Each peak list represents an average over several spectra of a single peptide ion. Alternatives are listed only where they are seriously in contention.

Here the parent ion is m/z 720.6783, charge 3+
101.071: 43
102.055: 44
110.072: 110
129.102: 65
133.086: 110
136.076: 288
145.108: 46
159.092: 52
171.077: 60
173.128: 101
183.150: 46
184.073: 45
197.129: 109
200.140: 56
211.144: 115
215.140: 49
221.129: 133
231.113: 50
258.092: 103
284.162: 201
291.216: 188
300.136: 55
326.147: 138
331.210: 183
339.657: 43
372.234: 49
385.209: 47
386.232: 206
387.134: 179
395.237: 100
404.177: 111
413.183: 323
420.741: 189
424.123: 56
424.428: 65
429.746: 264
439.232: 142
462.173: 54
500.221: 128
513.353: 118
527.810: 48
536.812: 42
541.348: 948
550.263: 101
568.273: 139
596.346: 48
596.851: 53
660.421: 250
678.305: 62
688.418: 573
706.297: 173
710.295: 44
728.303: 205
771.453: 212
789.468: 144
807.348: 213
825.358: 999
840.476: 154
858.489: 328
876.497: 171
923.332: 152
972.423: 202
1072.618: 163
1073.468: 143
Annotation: 424.123 [y3 +SHT[Phospho]] | 923.332 [y7] | 462.173 [y7++] | 331.210 [b2 +[iTRAQ4plex]-VS] | 541.348 [b4 +PL] | 688.418 [b5 +F] | 789.468 [b6 +T] | 876.497 [b7 +S] | 102.055 [y1-H3PO4] | 326.147 [y3-H3PO4] | 439.232 [y4-H3PO4] | 568.273 [y5-H3PO4] | 728.303 [y6-H3PO4] | 825.358 [y7-H3PO4] | 413.183 [y7-H3PO4++] | 972.423 [y8-H3PO4] | 1073.468 [y9-H3PO4] | 771.453 [b6-H2O] | 858.489 [b7-H2O] | 1072.618 [b9-H2O] | 513.353 [a4] | 660.421 [a5] | 183.150 [internal PL-CO] | 197.129 [internal LT-H2O] | 211.144 [internal PL] | 215.140 [internal LT] | 258.092 [internal PC[Carbamidomethyl]] | 387.134 [internal PC[Carbamidomethyl]E] | 500.221 [internal PC[Carbamidomethyl]EI] | 110.072 [imm H] | 145.108 [cleaved tag]
Rank 1: [iTRAQ4plex]-VSPLFTSLTFPC[Carbamidomethyl]EISHT[Phospho]
Certainty: weak, 55%
Other contenders: [iTRAQ4plex]-VSPLFTSLTFPC[Carbamidomethyl]EIS[Phospho]HT, weak, 40%

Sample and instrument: The sample analysed here came from Plasmodium falciparum. The technique used to fragment the peptides was HCD.